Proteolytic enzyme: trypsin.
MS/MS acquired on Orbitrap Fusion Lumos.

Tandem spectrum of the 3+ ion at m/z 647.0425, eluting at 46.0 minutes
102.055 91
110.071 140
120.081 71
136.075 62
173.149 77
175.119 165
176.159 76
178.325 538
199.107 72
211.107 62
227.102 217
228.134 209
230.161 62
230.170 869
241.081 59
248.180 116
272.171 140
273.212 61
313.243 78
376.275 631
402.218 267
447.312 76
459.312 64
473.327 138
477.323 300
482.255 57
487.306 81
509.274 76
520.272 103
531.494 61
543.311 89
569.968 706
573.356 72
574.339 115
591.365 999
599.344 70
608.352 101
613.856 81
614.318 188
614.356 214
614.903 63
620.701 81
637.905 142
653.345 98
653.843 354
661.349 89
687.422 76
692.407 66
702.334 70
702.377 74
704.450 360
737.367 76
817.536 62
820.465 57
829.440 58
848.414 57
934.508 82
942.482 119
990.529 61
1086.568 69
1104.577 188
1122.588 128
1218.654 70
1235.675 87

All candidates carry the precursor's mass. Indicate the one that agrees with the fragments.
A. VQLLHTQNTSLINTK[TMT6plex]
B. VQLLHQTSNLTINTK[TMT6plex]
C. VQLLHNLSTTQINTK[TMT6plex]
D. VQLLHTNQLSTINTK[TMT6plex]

A, that is, VQLLHTQNTSLINTK[TMT6plex]. Matched b and y fragment ions: 11 for A, 7 for B, 6 for C and 8 for D.

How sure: 99%
Fragment ions: 110.071 imm H | 211.107 b2-NH3 | 228.134 b2 | 230.161 y2-H2O^2+ | 230.170 whole tag | 376.275 y1 | 459.312 y2-H2O | 477.323 y2 | 509.274 b9-H2O^2+ | 573.356 b5-H2O | 574.339 b5-NH3 | 591.365 b5 | 687.422 y4-NH3 | 692.407 b6 | 704.450 y4 | 817.536 y5 | 820.465 b7 | 934.508 b8 | 1104.577 b10-H2O | 1122.588 b10 | 1218.654 b11-NH3 | 1235.675 b11